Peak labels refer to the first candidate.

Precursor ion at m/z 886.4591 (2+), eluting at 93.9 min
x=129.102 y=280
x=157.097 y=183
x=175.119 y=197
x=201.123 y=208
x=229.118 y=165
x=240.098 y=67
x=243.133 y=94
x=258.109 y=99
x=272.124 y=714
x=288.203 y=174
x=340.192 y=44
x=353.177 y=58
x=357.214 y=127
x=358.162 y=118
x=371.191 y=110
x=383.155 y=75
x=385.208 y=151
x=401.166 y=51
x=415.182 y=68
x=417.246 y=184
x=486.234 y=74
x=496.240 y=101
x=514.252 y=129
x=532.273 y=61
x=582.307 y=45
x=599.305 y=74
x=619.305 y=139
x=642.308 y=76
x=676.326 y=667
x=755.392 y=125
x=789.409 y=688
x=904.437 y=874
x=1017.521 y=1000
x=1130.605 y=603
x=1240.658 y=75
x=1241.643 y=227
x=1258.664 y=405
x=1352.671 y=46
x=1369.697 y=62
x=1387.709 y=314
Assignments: 175.119 -> y(1) +R, 288.203 -> y(2) +L, 417.246 -> y(3) +E, 532.273 -> y(4) +D, 619.305 -> y(5) +S, 676.326 -> y(6) +G, 789.409 -> y(7) +L, 904.437 -> y(8) +D, 1017.521 -> y(9) +L, 1130.605 -> y(10) +L, 1258.664 -> y(11) +Q, 1387.709 -> y(12) +E, 157.097 -> b(2) +GV, 272.124 -> b(3) +D, 385.208 -> b(4) +L, 514.252 -> b(5) +E, 642.308 -> b(6) +Q, 755.392 -> b(7) +L, 1241.643 -> y(11)-NH3, 1369.697 -> y(12)-H2O, 496.240 -> b(5)-H2O, 129.102 -> a(2), 357.214 -> a(4), 201.123 -> internal DL-CO, 229.118 -> internal DL, 240.098 -> internal EQ-H2O, 243.133 -> internal LE, 258.109 -> internal EQ, 358.162 -> internal DLE, 371.191 -> internal LEQ
Candidate sequences:
1. GVDLEQLLDLGSDELR: almost certain
Formula: C75H126N20O29 | Monoisotopic mass: 1770.9000 Da | Error: +2.1 ppm | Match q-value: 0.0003 | Protein match: Ribosomal protein S15 (RPS15, A0ABP0BRX5) | Location: 27-42 | Neutral mass: 1770.904 Da | Residues the ladder does not order: G1-V2

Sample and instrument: The specimen is from Sporothrix sp. Proteins were digested with trypsin. Instrument = Orbitrap Exploris 480; fragmentation = HCD.